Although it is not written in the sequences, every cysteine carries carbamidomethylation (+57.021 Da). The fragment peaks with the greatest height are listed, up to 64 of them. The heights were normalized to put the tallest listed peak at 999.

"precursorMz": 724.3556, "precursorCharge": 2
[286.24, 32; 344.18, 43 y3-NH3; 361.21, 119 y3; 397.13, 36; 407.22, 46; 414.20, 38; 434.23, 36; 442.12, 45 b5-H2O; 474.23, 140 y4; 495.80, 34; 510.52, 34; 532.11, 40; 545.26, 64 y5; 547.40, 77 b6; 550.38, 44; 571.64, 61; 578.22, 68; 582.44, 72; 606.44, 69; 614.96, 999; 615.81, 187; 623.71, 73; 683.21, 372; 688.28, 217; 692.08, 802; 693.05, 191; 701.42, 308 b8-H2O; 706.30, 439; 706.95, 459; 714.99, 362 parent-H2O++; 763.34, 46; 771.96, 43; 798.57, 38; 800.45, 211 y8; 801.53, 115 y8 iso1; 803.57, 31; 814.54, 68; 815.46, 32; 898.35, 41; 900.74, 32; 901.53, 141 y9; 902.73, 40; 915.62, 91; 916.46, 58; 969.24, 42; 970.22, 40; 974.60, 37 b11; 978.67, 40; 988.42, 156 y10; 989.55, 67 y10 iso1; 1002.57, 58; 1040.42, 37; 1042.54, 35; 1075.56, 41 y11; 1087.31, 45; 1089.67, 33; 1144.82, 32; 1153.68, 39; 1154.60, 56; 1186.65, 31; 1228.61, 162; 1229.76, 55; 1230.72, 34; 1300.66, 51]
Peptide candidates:
#1 GLDSSSTAPSALGER (0.99)
Theoretical neutral mass: 1446.6951 Da | Share of listed intensity explained: 25% | Protein: Period circadian protein homolog 1 (PER1, O15534) | Protein's organism: Homo sapiens | Observed mass: 1446.697 Da

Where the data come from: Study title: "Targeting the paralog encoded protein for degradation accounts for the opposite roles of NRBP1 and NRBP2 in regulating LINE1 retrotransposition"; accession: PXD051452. Sample origin: Homo sapiens. Recorded for this sample: strain: MCF-7; material: cells; extract: immunoprecipitate, in-gel trypsin digest. Digestion was done with trypsin. MS2 resolution: low (0.5 m/z tolerance).